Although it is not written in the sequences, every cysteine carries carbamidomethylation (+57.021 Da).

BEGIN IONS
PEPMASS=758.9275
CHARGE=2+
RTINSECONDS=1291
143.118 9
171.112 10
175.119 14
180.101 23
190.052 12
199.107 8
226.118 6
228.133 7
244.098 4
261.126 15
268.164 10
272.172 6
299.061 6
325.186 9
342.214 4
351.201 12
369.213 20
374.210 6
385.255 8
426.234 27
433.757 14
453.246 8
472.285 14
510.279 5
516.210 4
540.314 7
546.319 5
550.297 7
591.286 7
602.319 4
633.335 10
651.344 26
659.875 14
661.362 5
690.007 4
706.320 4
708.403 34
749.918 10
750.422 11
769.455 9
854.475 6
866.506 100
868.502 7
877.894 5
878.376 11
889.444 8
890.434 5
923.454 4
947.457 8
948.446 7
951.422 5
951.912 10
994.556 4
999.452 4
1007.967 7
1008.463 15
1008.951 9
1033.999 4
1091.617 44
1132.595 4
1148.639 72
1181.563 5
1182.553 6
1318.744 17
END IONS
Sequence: TPK[Acetyl]GPQPPTVSPIR
Conf.: 90%
Also possible: [Acetyl]-TPKGPQPPTVSPIR (confidence 10%)
Too few site-determining ions to place the modification firmly.
Modifications: acetylation on K3 | Formula: C68H113N19O20 | Precursor error: -0.3 ppm | Share of listed intensity explained: 69% | Organism: Homo sapiens | Residues whose order the peaks leave open: P8-V10, P12-I13
Assigned peaks (first sequence):
* 175.12 = y1
* 385.26 = y3
* 472.29 = y4
* 769.46 = y7
* 866.51 = y8
* 433.76 = y8++
* 994.56 = y9
* 1091.62 = y10
* 1148.64 = y11
* 1318.74 = y12
* 659.88 = y12++
* 708.40 = y13++
* 199.11 = b2
* 369.21 = b3
* 426.23 = b4
* 651.34 = b6
* 1132.60 = b11
* 351.20 = b3-H2O
* 633.34 = b6-H2O
* 171.11 = a2
* 749.92 = precursor-H2O++
* 226.12 = internal-PQ
* 228.13 = internal-K[Acetyl]G
* 268.16 = internal-PK[Acetyl]
* 325.19 = internal-PK[Acetyl]G
* 453.25 = internal-K[Acetyl]GPQ
* 550.30 = internal-PK[Acetyl]GPQ
* 143.12 = imm. K(ac)
* 750.42 = precursor-H2O++ isotope

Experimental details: Sampled organism(s): Homo sapiens. Sample conditions: run type: fraction series; strain: Jurkat; material: cell lysate; extract: ubiquitinated peptides (COFRADIC enrichment); method: Q Exactive. Fragmentation = HCD.